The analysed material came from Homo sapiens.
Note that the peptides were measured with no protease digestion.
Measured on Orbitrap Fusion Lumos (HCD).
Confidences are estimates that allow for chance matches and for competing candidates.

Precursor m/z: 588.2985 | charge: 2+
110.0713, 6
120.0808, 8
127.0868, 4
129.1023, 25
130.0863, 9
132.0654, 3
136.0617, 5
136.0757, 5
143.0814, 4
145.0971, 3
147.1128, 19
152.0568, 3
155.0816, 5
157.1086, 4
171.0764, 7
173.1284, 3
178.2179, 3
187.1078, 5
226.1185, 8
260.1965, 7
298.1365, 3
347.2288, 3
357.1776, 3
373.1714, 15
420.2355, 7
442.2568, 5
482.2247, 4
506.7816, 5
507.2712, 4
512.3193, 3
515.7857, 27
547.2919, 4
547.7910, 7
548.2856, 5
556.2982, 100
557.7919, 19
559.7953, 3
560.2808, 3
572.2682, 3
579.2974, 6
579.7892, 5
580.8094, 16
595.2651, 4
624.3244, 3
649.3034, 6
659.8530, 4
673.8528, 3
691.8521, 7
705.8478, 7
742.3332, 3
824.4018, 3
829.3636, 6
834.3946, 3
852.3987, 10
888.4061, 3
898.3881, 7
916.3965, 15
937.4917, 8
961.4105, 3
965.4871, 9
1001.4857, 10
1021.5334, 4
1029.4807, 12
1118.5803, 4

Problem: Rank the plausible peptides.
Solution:
* RQYM[Oxidation]FSSLK 99%

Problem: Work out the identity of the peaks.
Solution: parent-CH4SO 2+ = 556.2982, y1-H2O = 129.1023, y1 = 147.1128, b7 = 916.3965, b8 = 1029.4807, b7-CH4SO = 852.3987, a8 = 1001.4857, y1-NH3 = 130.0863, b8-CH4SO = 965.4871, imm. F = 120.0808, b7-H2O = 898.3881, y2 = 260.1965, a3 = 420.2355, b6 = 829.3636, parent-H2O 2+ = 579.2974, parent-NH3 2+ = 579.7892, imm. Y = 136.0757, b4 = 595.2651, b5 = 742.3332, a7 = 888.4061, b4 2+ = 298.1365, y3 = 347.2288

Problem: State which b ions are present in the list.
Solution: b4, b5, b6, b7 and b8.

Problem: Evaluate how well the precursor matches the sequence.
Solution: The calculated value is m/z 588.2975, and the resulting error is +1.7 ppm.

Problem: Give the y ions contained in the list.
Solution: y1, y2 and y3.

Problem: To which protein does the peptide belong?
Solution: X-ray repair cross-complementing protein 5 (XRCC5, P13010), residues 431 to 439.